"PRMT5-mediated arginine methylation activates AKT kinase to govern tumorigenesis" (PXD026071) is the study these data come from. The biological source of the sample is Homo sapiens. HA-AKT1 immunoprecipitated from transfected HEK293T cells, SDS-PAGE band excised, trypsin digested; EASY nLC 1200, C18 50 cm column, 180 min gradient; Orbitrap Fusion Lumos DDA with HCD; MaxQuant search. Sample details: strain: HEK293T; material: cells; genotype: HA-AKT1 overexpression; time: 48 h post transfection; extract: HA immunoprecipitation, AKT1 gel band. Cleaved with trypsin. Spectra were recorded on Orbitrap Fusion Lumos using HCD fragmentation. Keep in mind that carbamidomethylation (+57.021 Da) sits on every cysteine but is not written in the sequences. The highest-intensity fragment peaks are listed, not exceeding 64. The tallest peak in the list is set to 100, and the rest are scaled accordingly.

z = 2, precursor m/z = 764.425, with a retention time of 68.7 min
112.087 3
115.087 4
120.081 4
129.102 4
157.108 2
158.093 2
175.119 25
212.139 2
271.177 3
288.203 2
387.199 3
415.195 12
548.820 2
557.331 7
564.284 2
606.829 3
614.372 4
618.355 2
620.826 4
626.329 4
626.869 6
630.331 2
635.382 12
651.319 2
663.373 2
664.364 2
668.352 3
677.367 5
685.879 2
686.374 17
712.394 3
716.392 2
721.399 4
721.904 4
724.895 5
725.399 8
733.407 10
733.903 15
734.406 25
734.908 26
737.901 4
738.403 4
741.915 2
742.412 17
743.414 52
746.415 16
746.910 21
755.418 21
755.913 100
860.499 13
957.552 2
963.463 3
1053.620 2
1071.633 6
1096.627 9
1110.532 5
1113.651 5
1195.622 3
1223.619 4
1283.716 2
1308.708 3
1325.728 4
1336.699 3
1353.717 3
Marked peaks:
- 755.913: precursor-NH3²⁺
- 175.119: y1
- 755.418: precursor-H2O²⁺
- 746.415: y6-NH3
- 860.499: y7
- 415.195: b3
- 635.382: y10²⁺
- 1096.627: y9-NH3
- 557.331: y9²⁺
- 626.869: y10-NH3²⁺
- 1113.651: y9
- 1110.532: b9-NH3
- 677.367: b11²⁺
- 120.081: immonium F
- 620.826: b10²⁺
- 1325.728: a11
- 1223.619: b10-NH3
- 387.199: a3
- 668.352: b5
- 1353.717: b11
- 271.177: y2-NH3
- 963.463: b8-NH3
- 1336.699: b11-NH3
- 112.087: immonium R-NH3
- 651.319: b5-NH3
- 158.093: y1-NH3
- 288.203: y2
- 157.108: y1-H2O
- 548.820: y9-NH3²⁺
- 564.284: b9²⁺
Matches:
1. [+27.9949]-TERPRPNTFIIR (prob. 0.60)
2. T[+27.9949]ERPRPNTFIIR (prob. 0.20)
The peaks do not settle the modification site.
Source protein: RAC-alpha serine/threonine-protein kinase (AKT1, P31749)
Protein positions: 65-76
Observed mass: 1526.835 Da